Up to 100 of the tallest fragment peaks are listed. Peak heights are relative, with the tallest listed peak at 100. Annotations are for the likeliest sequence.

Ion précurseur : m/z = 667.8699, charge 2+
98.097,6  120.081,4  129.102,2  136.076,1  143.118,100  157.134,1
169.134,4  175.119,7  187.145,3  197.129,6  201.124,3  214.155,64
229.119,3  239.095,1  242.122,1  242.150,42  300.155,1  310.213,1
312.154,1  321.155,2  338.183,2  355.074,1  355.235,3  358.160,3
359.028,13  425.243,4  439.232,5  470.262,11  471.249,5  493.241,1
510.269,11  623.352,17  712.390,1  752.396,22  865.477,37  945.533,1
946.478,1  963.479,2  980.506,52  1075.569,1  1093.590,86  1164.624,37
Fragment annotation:
  143.12 a1
  1093.59 y9
  214.16 a2
  980.51 y8
  242.15 b2
  1164.62 y10
  865.48 y7
  752.40 y6
  623.35 y5
  510.27 y4
  470.26 b4
  175.12 y1
  439.23 y3
  471.25 internal-LDLE
  229.12 internal-LD
  201.12 internal-LD-CO
  358.16 internal-DLE
  355.24 b3
  321.16 y2-NH3
  338.18 y2
  963.48 y8-NH3
  136.08 imm(Y)
  712.39 b6
  300.16 internal-ALD
  493.24 y4-NH3
Putative peptide: (+57.02)-LALDLEIATYR (40%); alternatively (+57.02)-LALDIEIATYR (40%)
Precursor neutral mass: 1333.725 Da

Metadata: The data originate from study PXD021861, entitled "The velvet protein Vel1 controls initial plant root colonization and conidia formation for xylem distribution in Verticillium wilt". The sample under study is from Verticillium dahliae JR2. Sample details: strain: JR2; material: mycelium; medium: potato dextrose medium; time: 72 h growth; extract: GFP-Trap affinity pull-down. Enzyme: trypsin. MS instrument: Q Exactive HF. Processing: isotope clusters collapsed and converted to charge 1; other peaks left as measured.